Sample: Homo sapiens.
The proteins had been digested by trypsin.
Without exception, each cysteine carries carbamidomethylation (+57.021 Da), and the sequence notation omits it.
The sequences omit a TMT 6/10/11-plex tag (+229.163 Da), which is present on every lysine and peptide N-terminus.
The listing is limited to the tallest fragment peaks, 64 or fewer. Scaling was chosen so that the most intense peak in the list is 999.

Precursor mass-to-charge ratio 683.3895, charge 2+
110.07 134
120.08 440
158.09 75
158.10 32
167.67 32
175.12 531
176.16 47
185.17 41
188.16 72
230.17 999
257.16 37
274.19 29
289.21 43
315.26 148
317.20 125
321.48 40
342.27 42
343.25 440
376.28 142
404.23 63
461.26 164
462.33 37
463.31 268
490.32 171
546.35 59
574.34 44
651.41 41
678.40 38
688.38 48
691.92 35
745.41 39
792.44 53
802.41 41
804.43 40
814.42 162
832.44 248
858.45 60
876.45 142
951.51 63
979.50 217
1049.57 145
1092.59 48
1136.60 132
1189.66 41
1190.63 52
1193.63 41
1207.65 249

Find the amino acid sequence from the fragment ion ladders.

Converting the precursor at m/z 683.3895 (2+) to neutral mass gives 1364.764 Da.

The y series is read from the C-terminus and starts from water plus a proton (19.018):
y1 175.12: +156.10 = R
y2 274.19: +99.07 = V
y 678.40: +404.21 = a gap, not read here
y 792.44: +114.04 = N
y 1049.57: +257.13 = maybe A + W, or R + T; order not shown
Taking the last y ion from MH+ leaves 316.20 = S with the terminal +229.16

b ladder, read from the N-terminal end, beginning with a proton (1.007):
b1 317.20: +316.19 = S with the terminal +229.16
b2 404.23: +87.03 = S
b3 461.26: +57.03 = G
b4 574.34: +113.08 = L/I
b5 688.38: +114.04 = N
b6 745.41: +57.03 = G
b7 832.44: +87.03 = S
b8 979.50: +147.06 = F
b9 1092.59: +113.09 = L/I
Interval from the last b ion to the full peptide (MH+ less H2O): 255.17 = maybe R + V; order not shown

This spectrum was matched to SSGINGSFLVR, which has a computed mass of 1364.762 Da. These steps cannot tell L from I.

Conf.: high
What each peak is:
| m/z | ion |
|---|---|
| 230.17 | intact tag |
| 175.12 | y1 |
| 120.08 | immonium F |
| 832.44 | b7 |
| 979.50 | b8 |
| 461.26 | b3 |
| 814.42 | b7-H2O |
| 1049.57 | y10 |
| 317.20 | b1 |
| 158.09 | y1-NH3 |
| 951.51 | a8 |
| 404.23 | b2 |
| 546.35 | a4 |
| 792.44 | y7 |
| 1092.59 | b9 |
| 688.38 | b5 |
| 574.34 | b4 |
| 289.21 | a1 |
| 745.41 | b6 |
| 678.40 | y6 |
| 257.16 | y2-NH3 |
| 274.19 | y2 |